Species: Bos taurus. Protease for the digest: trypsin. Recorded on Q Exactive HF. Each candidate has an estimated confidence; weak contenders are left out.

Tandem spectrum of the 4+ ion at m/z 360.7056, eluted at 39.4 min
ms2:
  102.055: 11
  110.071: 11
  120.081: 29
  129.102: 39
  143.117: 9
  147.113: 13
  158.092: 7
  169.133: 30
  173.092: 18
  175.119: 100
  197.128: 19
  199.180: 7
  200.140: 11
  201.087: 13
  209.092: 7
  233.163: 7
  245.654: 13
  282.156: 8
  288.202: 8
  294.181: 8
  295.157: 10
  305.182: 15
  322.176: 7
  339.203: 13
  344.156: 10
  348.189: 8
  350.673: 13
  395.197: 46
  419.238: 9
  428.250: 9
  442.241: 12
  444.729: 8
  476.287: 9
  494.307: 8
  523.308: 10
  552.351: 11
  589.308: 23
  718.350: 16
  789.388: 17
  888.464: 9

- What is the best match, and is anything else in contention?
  {"NLKPVVAEFHGTK": "99%"}

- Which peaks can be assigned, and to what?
  147.113 (y1), 305.182 (y3), 442.241 (y4), 589.308 (y5), 295.157 (y5++), 718.350 (y6), 789.388 (y7), 395.197 (y7++), 888.464 (y8), 444.729 (y8++), 552.351 (b5), 129.102 (y1-H2O), 350.673 (y6-H2O++), 339.203 (b3-NH3), 200.140 (a2), 169.133 (int PV-CO), 173.092 (int AE-CO), 197.128 (int PV), 201.087 (int AE), 102.055 (imm E), 110.071 (imm H), 120.081 (imm F)

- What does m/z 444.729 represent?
  m/z 444.729 corresponds to y8++, i.e. the last 8 residues (VAEFHGTK), charge 2+.

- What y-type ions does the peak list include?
  y1, y3, y4, y5, y6, y7 and y8.

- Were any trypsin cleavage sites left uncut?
  The peptide contains none.

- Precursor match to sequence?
  Against the calculated m/z of 360.7056, the error is 0.0 ppm.